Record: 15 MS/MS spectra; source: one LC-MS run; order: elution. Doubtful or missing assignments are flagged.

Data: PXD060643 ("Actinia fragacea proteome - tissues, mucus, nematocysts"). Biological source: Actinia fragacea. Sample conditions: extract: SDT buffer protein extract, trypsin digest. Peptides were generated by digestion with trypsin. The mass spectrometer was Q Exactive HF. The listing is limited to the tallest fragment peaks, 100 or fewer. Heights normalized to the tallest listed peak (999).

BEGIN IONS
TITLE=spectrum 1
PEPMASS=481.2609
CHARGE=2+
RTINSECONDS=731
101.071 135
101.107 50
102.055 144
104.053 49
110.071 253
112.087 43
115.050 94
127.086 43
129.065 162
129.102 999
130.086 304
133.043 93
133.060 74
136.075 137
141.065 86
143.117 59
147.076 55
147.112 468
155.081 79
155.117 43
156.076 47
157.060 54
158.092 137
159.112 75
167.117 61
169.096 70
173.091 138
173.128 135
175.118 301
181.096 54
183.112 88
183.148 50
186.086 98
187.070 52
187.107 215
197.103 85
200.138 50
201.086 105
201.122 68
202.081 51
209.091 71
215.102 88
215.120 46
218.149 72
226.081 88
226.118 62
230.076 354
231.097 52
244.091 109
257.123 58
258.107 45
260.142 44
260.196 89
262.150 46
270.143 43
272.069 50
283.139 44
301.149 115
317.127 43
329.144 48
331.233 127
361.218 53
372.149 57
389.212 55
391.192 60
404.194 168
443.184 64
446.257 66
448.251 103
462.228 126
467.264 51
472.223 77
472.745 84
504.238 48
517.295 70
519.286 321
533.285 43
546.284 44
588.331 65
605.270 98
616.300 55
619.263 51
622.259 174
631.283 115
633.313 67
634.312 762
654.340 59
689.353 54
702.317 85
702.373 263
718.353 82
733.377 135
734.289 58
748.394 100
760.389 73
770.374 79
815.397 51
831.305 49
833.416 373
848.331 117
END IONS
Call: unknown

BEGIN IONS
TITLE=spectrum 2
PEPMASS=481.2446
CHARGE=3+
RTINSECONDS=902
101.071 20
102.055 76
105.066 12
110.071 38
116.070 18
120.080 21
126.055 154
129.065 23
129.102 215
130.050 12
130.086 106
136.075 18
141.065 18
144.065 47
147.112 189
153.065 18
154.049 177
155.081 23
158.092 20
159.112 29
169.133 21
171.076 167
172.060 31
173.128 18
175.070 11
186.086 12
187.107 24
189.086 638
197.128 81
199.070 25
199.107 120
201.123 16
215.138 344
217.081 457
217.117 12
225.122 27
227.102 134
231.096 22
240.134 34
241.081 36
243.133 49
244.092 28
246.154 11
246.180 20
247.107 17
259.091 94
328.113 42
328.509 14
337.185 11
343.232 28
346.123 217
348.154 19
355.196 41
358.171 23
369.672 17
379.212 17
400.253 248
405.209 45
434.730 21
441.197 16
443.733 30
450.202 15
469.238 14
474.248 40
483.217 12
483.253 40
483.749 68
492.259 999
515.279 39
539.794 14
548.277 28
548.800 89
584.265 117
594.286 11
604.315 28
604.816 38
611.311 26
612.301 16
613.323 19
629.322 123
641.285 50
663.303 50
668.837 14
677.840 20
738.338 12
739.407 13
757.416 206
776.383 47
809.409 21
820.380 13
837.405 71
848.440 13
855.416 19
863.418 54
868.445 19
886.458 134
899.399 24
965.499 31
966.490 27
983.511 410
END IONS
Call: unidentified

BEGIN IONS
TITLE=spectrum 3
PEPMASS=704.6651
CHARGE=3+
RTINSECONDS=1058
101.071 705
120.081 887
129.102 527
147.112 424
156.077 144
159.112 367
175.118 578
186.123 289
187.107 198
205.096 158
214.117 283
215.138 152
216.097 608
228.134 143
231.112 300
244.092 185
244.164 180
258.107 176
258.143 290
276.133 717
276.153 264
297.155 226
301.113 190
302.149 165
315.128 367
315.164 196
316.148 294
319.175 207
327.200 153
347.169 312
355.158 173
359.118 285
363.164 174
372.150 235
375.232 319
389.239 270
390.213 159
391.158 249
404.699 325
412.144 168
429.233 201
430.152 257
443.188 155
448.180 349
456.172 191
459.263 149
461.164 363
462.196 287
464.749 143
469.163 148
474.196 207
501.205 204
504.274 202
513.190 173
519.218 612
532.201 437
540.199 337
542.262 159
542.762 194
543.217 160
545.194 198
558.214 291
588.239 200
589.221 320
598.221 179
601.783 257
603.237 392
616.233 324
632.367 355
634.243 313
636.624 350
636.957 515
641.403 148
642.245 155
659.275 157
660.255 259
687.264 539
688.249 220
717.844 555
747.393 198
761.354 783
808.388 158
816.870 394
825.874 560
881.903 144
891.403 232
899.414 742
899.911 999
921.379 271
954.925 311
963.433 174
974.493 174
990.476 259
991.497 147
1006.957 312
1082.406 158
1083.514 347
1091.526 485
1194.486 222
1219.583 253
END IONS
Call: VSQFESSQQTN(deam)QDKETVR
Certainty: 65%
Other candidates: VSQFESSQQTNQ(deam)DKETVR 30%
Ions assigned (best match): imm. Q (101.071), imm. F (120.081), a2 (159.112), y1 (175.118), b2 (187.107), b3-H2O (297.155), b3 (315.164), int. N(deam)QD (359.118), int. SQF (363.164), y3 (375.232), y4 (504.274), y10-NH3^2 (601.783), y5 (632.367), y12^2 (717.844), y6 (747.393), y13^2 (761.354), y14-H2O^2 (816.870), y14^2 (825.874), y15^2 (899.414), y15^2 13C (899.911), y16-NH3^2 (954.925), y16^2 (963.433), y8 (990.476), y17^2 (1006.957), y9 (1091.526), y10 (1219.583)

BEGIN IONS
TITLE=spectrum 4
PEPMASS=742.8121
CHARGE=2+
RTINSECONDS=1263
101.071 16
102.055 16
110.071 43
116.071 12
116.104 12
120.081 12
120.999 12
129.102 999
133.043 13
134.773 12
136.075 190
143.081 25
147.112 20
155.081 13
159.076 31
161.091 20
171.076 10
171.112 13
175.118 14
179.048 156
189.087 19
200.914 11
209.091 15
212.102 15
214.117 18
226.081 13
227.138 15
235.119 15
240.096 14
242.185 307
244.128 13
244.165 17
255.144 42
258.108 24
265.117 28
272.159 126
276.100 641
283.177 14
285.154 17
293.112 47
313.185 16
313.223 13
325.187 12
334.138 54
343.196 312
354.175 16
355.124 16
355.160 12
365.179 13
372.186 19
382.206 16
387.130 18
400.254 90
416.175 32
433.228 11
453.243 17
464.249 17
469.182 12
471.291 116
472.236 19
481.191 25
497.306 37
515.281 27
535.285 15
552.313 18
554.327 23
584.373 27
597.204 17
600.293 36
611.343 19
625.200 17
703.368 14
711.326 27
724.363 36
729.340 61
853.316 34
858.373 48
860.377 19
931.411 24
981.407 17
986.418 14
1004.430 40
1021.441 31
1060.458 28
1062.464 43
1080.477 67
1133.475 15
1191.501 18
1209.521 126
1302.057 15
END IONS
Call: STYEEQDKVEPC(cam)
Certainty: 99%
Ions assigned: imm. Q (101.071), imm. E (102.055), imm. C(cam) (133.043), imm. Y (136.075), a2 (161.091), b2-H2O (171.076), y1 (179.048), b2 (189.087), y2 (276.100), b3-H2O (334.138), int. DKV (343.196), int. QDK (372.186), y3-H2O (387.130), int. DKVE (472.236), b4 (481.191), b7 (853.316), b8 (981.407), y8-H2O (986.418), y8 (1004.430), b9-H2O (1062.464), b9 (1080.477), y9 (1133.475), b10-H2O (1191.501), b10 (1209.521)

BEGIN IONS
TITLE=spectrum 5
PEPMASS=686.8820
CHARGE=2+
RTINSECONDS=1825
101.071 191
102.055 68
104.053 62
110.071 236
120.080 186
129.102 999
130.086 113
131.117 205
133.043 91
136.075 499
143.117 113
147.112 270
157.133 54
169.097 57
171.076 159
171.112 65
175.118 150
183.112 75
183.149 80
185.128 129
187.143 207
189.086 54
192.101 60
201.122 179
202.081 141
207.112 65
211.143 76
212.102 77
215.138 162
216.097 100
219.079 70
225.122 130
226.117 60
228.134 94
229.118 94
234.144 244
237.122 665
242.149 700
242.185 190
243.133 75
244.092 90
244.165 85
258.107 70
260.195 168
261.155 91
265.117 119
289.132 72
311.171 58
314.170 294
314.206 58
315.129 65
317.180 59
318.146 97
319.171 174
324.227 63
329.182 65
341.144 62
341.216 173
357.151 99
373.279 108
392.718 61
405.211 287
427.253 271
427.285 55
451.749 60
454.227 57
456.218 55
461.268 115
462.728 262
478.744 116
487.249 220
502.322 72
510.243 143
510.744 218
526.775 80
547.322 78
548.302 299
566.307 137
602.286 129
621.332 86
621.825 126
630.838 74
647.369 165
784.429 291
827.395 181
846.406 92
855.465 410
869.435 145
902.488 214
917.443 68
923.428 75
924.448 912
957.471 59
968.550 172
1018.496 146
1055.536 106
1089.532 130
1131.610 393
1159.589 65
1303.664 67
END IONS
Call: IQYLAHVSGGLSK
Certainty: 99%
Ions assigned: imm. Q (101.071), imm. H (110.071), y1-H2O (129.102), y1-NH3 (130.086), imm. Y (136.075), y1 (147.112), int. SGG (202.081), b2-NH3 (225.122), int. GGL (228.134), y2 (234.144), b2 (242.149), y8^2 (392.718), b3 (405.211), y5 (461.268), y6 (548.302), y11^2 (566.307), y12-H2O^2 (621.332), y12-NH3^2 (621.825), y7 (647.369), y8 (784.429), y9 (855.465), y10 (968.550), y11 (1131.610)

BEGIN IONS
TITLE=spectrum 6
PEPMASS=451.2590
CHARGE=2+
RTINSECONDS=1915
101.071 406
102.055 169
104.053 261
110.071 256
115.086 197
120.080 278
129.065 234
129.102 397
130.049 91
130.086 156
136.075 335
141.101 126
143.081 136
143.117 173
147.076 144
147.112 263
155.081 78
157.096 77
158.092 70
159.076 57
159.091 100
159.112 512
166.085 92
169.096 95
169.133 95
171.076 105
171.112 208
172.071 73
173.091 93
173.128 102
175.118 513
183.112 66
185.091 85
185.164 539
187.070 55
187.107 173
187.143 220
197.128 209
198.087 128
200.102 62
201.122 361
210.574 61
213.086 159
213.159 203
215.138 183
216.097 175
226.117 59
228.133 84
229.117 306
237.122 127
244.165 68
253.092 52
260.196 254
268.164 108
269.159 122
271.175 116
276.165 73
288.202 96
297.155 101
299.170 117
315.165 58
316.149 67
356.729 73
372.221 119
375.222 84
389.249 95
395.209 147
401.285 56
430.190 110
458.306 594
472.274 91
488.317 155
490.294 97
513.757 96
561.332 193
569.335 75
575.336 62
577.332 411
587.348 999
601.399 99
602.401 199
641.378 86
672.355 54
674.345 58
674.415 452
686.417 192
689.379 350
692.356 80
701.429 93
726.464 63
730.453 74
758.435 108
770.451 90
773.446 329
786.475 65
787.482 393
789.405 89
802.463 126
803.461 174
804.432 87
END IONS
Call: GASVEGILR
Certainty: 99%
Ions assigned: a2 (101.071), imm. E (102.055), b2 (129.065), y1-NH3 (158.092), y1 (175.118), b3-H2O (198.087), b3 (216.097), y2-NH3 (271.175), y2 (288.202), b4-H2O (297.155), b4 (315.165), int. SVE (316.149), y3 (401.285), y4 (458.306), y5-H2O (569.335), y5 (587.348), y6 (686.417), y7 (773.446)

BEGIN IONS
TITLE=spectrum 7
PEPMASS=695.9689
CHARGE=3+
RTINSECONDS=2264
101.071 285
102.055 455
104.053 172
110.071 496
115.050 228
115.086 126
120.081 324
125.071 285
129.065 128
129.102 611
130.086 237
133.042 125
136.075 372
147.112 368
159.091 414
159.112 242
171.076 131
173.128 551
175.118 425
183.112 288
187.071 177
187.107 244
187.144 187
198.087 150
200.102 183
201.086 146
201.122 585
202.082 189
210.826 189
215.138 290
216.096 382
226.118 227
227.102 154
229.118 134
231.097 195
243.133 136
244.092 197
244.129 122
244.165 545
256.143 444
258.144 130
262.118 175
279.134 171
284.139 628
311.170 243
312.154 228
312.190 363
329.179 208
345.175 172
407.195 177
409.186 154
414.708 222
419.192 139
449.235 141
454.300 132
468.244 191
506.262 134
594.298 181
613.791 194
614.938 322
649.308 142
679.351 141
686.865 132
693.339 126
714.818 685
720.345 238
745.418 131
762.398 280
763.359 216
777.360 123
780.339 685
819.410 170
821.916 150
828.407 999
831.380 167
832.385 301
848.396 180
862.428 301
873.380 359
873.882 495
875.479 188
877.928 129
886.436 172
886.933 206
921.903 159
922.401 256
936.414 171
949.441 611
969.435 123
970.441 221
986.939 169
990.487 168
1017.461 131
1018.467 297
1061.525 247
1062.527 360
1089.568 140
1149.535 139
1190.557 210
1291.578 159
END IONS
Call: GGEPWMSDFNHPHYQAGR
Certainty: 99%
Ions assigned: imm. Q (101.071), imm. E (102.055), imm. M (104.053), imm. H (110.071), b2 (115.050), imm. F (120.081), imm. Y (136.075), imm. W (159.091), y1 (175.118), a3 (216.096), b3 (244.092), y7^2 (414.708), y5 (594.298), y10^2 (613.791), y15^3 (614.938), y12^2 (714.818), y13^2 (780.339), y7 (828.407), y14^2 (873.380), y14^2 13C (873.882), y15^2 (921.903), y15^2 13C (922.401)

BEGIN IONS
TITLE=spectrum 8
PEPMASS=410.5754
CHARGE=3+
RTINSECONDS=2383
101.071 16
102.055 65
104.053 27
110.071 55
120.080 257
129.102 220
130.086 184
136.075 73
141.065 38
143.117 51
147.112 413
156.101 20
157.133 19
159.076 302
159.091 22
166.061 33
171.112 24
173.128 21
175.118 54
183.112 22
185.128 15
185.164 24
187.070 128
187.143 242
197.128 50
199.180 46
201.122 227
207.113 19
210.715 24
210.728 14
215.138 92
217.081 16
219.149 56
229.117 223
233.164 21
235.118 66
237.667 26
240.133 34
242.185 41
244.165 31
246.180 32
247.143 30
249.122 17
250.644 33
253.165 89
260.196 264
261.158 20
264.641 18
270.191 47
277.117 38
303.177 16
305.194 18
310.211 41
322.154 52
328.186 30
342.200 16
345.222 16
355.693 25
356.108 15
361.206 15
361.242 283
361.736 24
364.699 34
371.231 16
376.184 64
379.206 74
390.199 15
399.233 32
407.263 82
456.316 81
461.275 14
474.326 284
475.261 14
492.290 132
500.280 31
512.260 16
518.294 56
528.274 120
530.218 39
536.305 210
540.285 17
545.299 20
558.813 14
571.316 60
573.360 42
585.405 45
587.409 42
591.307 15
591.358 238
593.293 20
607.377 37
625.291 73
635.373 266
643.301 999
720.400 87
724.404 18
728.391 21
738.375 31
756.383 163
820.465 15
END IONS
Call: LREEDILTLK
Certainty: 99%
Ions assigned: imm. E (102.055), y1-H2O (129.102), y1-NH3 (130.086), y1 (147.112), int. LT-CO (187.143), int. LT-H2O (197.128), int. DI-CO (201.122), int. LT (215.138), int. DI (229.117), y4^2 (237.667), y2-H2O (242.185), b2-NH3 (253.165), y2 (260.196), b4^2 (264.641), b2 (270.191), b5^2 (322.154), int. DIL (342.200), y3 (361.242), b3 (399.233), y4-H2O (456.316), y4 (474.326), a4 (500.280), b4 (528.274), int. REED (530.218), y9^2 (558.813), y5 (587.409), b5-H2O (625.291), b5 (643.301), a6 (728.391), b6-H2O (738.375), b6 (756.383)

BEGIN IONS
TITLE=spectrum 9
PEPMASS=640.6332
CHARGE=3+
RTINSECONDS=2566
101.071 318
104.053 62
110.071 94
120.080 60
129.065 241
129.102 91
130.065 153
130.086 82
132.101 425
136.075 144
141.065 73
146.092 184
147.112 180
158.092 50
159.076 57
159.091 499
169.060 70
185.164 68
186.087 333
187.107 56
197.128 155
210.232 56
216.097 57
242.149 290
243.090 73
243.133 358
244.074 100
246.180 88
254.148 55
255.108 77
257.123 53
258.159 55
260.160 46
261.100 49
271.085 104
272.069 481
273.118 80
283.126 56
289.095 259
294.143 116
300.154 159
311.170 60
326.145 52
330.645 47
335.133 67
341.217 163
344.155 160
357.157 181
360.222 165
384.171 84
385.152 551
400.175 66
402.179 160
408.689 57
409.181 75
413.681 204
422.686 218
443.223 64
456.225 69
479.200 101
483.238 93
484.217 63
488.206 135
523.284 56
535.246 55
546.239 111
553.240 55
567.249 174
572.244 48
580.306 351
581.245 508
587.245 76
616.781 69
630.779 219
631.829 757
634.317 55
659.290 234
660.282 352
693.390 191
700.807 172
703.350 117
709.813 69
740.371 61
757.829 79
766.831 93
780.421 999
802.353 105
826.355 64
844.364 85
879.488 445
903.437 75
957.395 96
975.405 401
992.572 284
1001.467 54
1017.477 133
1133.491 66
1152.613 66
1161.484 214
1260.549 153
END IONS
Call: DGVHHNPSMWVGTNAGQI
Certainty: 99%
Ions assigned: imm. Q (101.071), imm. M (104.053), imm. H (110.071), y1 (132.101), imm. W (159.091), y2-H2O (242.149), y2-NH3 (243.133), int. GTN-H2O (255.108), int. AGQ (257.123), y2 (260.160), int. GTN (273.118), y3-NH3 (300.154), b6^2 (330.645), int. GTNA (344.155), b4 (409.181), b8-H2O^2 (413.681), b8^2 (422.686), b9-H2O^2 (479.200), b9^2 (488.206), b5 (546.239), b10-H2O^2 (572.244), b10^2 (581.245), b11^2 (630.779), b12^2 (659.290), b6 (660.282), b13-H2O^2 (700.807), b13^2 (709.813), b14-H2O^2 (757.829), b14^2 (766.831), b15^2 (802.353), b8-H2O (826.355), b8 (844.364), b9-H2O (957.395), b9 (975.405), a10 (1133.491), b10 (1161.484), b11 (1260.549)

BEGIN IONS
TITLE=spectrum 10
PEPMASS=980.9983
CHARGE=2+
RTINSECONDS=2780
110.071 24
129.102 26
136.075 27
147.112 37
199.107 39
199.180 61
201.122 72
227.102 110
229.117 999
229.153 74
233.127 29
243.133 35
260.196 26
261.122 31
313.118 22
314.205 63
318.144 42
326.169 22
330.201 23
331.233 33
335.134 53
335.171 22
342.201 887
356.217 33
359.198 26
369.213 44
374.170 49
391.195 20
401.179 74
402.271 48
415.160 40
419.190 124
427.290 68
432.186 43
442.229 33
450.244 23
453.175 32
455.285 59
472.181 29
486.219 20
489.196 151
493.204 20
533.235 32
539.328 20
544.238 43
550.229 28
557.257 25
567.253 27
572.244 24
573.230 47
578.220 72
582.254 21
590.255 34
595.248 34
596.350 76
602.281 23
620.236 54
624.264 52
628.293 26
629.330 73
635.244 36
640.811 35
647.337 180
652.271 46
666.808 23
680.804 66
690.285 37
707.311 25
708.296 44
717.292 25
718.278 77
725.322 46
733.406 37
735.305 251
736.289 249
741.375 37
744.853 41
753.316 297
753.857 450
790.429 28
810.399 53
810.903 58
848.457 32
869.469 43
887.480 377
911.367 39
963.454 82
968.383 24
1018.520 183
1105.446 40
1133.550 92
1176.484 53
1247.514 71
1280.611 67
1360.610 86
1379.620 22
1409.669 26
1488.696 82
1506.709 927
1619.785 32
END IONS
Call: VEIIPEFDMPGHGHAAIK
Certainty: 99%
Ions assigned: imm. H (110.071), y1-H2O (129.102), y1 (147.112), int. PE-CO (199.107), a2 (201.122), int. PE (227.102), b2 (229.117), int. EI (243.133), y2 (260.196), a3 (314.205), y3 (331.233), b3 (342.201), int. EII (356.217), int. PEF (374.170), y4 (402.271), a4 (427.290), b4 (455.285), int. PGHGH (486.219), int. PEFD (489.196), y5 (539.328), int. PGHGHA (557.257), y6 (596.350), int. PEFDM (620.236), y12^2 (640.811), int. PEFDMP (717.292), y7 (733.406), y14-H2O^2 (744.853), y14^2 (753.857), y8 (790.429), y15^2 (810.399), y15^2 13C (810.903), y9 (887.480), y10 (1018.520), y11 (1133.550), y12 (1280.611), y13 (1409.669), y14-H2O (1488.696), y14 (1506.709), y15 (1619.785)

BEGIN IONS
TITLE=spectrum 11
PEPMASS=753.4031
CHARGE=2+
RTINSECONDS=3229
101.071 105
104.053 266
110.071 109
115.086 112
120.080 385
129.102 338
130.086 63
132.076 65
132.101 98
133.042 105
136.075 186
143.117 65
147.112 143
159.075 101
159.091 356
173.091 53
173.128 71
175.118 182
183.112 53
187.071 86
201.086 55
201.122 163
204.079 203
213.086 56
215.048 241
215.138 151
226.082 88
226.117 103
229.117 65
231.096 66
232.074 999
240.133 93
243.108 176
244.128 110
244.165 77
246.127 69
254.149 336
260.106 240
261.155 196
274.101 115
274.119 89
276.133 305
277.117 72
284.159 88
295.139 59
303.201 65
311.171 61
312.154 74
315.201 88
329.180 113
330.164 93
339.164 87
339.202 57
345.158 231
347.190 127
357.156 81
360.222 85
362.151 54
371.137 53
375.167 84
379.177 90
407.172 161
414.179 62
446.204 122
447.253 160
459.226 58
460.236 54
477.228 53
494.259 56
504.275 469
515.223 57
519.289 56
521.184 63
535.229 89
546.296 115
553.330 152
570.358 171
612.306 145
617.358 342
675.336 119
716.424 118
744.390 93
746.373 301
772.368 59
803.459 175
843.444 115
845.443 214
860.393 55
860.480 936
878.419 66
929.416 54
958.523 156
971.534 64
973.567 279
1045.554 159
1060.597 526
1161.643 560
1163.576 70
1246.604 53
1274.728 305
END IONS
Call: AC(cam)LTSLGSVIGSVNK
Certainty: 75%
Ions assigned: y1-H2O (129.102), y1-NH3 (130.086), imm. C(cam) (133.042), y1 (147.112), int. SL-CO (173.128), int. SL-H2O (183.112), int. SL (201.122), a2 (204.079), int. LT (215.138), b2 (232.074), y2-NH3 (244.128), int. C(cam)L-CO (246.127), y2 (261.155), int. C(cam)L (274.119), b3 (345.158), int. C(cam)LT-H2O (357.156), y3 (360.222), int. C(cam)LT (375.167), b4 (446.204), y4 (447.253), y5 (504.275), b5-H2O (515.223), y6 (617.358), y7 (716.424), prec-H2O^2 (744.390), b8-H2O (772.368), y8 (803.459), y9-NH3 (843.444), y9 (860.480), y10 (973.567), y11 (1060.597), y12 (1161.643), y13 (1274.728)

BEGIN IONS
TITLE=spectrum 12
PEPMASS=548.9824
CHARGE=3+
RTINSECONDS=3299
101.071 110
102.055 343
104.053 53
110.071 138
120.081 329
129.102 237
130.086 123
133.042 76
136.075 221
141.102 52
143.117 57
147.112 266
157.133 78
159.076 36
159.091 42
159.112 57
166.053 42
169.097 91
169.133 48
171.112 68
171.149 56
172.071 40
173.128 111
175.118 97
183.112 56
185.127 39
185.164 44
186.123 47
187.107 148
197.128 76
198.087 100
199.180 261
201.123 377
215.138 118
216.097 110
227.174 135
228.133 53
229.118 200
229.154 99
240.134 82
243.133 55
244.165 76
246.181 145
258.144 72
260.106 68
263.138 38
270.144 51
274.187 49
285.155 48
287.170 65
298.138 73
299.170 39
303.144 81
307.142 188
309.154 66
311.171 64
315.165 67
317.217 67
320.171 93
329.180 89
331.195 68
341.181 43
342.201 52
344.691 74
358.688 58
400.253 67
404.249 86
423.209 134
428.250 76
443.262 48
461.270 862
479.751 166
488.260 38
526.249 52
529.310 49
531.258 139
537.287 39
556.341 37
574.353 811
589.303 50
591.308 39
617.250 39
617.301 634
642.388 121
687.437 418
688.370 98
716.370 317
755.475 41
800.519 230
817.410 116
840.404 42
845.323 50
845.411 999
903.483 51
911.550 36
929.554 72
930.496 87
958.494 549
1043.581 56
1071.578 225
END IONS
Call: YRPAEVELLLGSAVK
Certainty: 99%
Ions assigned: imm. E (102.055), y1-H2O (129.102), y1-NH3 (130.086), imm. Y (136.075), int. PA-CO (141.102), int. LG-CO (143.117), y1 (147.112), int. SA (159.076), y3^2 (159.112), int. PA (169.097), int. LG (171.112), int. GSA-H2O (198.087), int. LL-CO (199.180), int. EV-CO (201.123), int. EL-CO (215.138), int. GSA (216.097), int. LL (227.174), int. EV (229.118), y2-NH3 (229.154), int. LGS-H2O (240.134), int. EL (243.133), y2 (246.181), int. LGS (258.144), int. PAE (298.138), b2-NH3 (303.144), b5^2 (309.154), int. GSAV (315.165), y3 (317.217), b2 (320.171), int. LGSA (329.180), int. VEL (342.201), b6^2 (358.688), y4 (404.249), b7^2 (423.209), y5-H2O (443.262), y5 (461.270), b8^2 (479.751), b4 (488.260), int. PAEVE (526.249), y6-H2O (556.341), y6 (574.353), a5 (589.303), b5 (617.301), y7 (687.437), a6 (688.370), b6 (716.370), y8 (800.519), b7 (845.411), y9-H2O (911.550), y9 (929.554), a8 (930.496), b8 (958.494), a9 (1043.581), b9 (1071.578)

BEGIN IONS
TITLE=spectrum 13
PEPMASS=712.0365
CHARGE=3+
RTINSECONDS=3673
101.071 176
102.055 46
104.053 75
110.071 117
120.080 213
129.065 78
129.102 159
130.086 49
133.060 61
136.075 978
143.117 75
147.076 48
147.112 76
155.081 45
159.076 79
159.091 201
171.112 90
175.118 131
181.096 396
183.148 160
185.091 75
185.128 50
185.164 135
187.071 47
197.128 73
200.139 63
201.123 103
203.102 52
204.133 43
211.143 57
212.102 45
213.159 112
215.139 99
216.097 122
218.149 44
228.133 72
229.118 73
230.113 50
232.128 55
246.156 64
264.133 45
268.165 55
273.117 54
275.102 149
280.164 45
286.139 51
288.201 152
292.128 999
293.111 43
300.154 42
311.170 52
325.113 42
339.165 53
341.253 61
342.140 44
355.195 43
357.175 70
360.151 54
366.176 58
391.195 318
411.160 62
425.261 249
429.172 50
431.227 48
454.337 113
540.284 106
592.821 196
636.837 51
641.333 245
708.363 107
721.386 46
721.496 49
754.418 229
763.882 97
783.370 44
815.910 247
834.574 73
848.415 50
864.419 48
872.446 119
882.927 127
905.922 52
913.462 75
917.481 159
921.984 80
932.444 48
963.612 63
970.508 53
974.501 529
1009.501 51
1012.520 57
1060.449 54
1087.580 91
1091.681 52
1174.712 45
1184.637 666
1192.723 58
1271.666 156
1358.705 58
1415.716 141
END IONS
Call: YQVLSQGSSPLGYLTDHIR
Certainty: 99%
Ions assigned: imm. Q (101.071), imm. H (110.071), imm. Y (136.075), int. LG-CO (143.117), int. LG (171.112), y1 (175.118), int. PL-CO (183.148), int. SP (185.091), int. VL-CO (185.164), int. LT-H2O (197.128), int. QV-CO (200.139), int. LS (201.123), int. PL (211.143), int. VL (213.159), int. LT (215.139), int. SQ (216.097), int. QV (228.133), a2 (264.133), int. PLG (268.165), int. SQG (273.117), b2-NH3 (275.102), y2 (288.201), b2 (292.128), int. SPLG (355.195), int. SQGS (360.151), int. DHI (366.176), b3 (391.195), y3 (425.261), int. PLGY (431.227), y4 (540.284), y10^2 (592.821), y5 (641.333), y13^2 (708.363), y6 (754.418), y14-NH3^2 (763.882), y15^2 (815.910), y16^2 (872.446), y17-NH3^2 (913.462), y7 (917.481), y17^2 (921.984), b9-H2O (932.444), y8 (974.501), y9 (1087.580), y10 (1184.637), y11 (1271.666), y12 (1358.705), y13 (1415.716)

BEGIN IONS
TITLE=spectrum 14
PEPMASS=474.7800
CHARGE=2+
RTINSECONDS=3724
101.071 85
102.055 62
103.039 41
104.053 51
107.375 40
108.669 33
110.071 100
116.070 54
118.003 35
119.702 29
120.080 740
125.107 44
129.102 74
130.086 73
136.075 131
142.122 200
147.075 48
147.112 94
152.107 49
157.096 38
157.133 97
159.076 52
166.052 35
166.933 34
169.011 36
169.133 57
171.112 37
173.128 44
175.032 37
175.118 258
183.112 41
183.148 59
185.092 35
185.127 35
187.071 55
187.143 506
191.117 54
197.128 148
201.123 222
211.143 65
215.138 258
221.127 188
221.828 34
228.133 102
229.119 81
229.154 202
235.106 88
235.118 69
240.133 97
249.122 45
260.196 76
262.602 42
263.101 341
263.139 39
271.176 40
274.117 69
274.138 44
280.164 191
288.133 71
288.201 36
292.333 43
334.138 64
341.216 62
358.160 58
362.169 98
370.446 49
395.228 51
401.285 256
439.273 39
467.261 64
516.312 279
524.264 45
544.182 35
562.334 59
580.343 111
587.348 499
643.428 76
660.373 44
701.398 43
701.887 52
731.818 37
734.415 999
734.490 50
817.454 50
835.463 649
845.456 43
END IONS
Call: ITFADLIR
Certainty: 99%
Ions assigned: imm. F (120.080), int. AD-CO (159.076), y1 (175.118), int. AD (187.071), a2 (187.143), b2-H2O (197.128), int. DL-CO (201.123), b2 (215.138), int. TF-CO (221.127), int. DL (229.119), int. TF (249.122), y2-NH3 (271.176), y2 (288.201), int. FAD (334.138), y3 (401.285), y4 (516.312), y5 (587.348), y6 (734.415), y7-H2O (817.454), y7 (835.463)

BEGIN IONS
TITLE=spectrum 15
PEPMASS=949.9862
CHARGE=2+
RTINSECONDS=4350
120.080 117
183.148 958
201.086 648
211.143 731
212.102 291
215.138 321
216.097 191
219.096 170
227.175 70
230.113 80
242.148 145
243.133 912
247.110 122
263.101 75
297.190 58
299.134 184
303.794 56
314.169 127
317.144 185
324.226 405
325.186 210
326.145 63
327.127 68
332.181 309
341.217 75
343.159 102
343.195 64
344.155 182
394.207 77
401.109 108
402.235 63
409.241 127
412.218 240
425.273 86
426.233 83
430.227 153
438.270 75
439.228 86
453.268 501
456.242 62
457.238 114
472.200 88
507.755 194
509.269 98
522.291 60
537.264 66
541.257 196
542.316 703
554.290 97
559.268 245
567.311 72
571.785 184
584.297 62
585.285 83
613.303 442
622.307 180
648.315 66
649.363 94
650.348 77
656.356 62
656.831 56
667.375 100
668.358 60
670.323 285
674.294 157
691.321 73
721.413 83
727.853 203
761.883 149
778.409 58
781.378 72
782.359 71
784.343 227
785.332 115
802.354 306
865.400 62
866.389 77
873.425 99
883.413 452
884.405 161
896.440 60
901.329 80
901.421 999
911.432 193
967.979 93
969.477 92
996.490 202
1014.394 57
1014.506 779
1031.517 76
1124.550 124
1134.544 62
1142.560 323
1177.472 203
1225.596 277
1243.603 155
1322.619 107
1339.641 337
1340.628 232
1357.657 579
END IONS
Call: TGGTLEDQVIQTNPILEA
Certainty: 99%
Ions assigned: int. PI-CO (183.148), y2-H2O (201.086), int. PI (211.143), int. NP (212.102), int. TL (215.138), b3 (216.097), y2 (219.096), int. IL (227.175), int. QT (230.113), int. IQ (242.148), int. LE (243.133), b4-H2O (299.134), y3-H2O (314.169), b4 (317.144), int. PIL (324.226), int. NPI (325.186), int. QTN-H2O (326.145), y3 (332.181), int. QVI (341.217), int. DQV (343.159), int. IQT (343.195), int. QTN (344.155), a5 (402.235), b5-H2O (412.218), int. TNPI (426.233), b5 (430.227), int. NPIL (438.270), int. PILE (453.268), int. DQVI (456.242), int. IQTN (457.238), int. EDQV (472.200), b6-H2O (541.257), y5 (542.316), b6 (559.268), y6 (656.356), b7 (674.294), b8-H2O (784.343), b8-NH3 (785.332), b8 (802.354), a9 (873.425), b9-H2O (883.413), b9 (901.421), b10-H2O (996.490), b10 (1014.506), b11-H2O (1124.550), b11 (1142.560), b12-H2O (1225.596), b12 (1243.603), b13-H2O (1339.641), b13-NH3 (1340.628), b13 (1357.657)